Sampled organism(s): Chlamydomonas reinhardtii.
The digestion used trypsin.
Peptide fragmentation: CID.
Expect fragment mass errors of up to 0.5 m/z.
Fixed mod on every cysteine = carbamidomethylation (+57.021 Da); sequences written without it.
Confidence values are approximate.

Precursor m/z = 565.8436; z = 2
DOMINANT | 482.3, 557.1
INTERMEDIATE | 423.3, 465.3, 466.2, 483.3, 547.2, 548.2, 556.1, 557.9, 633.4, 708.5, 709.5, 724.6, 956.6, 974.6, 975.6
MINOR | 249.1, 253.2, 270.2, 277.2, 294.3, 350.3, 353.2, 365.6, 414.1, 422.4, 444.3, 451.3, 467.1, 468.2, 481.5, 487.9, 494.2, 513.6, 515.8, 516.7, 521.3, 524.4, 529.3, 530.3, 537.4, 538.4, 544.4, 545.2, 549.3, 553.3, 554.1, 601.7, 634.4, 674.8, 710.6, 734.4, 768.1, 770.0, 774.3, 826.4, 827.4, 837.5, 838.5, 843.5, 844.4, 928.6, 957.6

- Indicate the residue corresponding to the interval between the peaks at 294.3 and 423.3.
  Gap 129.0: glutamate (E), residue mass 129.0.

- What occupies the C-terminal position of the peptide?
  Arginine (R).

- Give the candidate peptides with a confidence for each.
  RHEPLPLLR (99%)

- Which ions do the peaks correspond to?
  y2-H2O (270.2), b2 (294.3), b3 (423.3), parent-H2O++ (557.1), b5 (633.4), b5 isotope (634.4), y6 (708.5), y6 isotope (709.5), b7-NH3 (826.4), y7 (837.5), y7 isotope (838.5), b7 (843.5), b7 isotope (844.4), a8 (928.6), b8 (956.6), y8 (974.6), y8 isotope (975.6)

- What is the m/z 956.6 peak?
  The annotation at m/z 956.6 is b8, which stands for the first 8 residues (RHEPLPLL), charge 1+.

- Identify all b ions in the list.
  b2, b3, b5, b7 and b8.

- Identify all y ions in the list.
  y6, y7 and y8.

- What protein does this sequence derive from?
  Chloroplast ribonuclease (RNB2, A3RLY2), residues 564 to 572 (not unique: other genes encoding it, 1).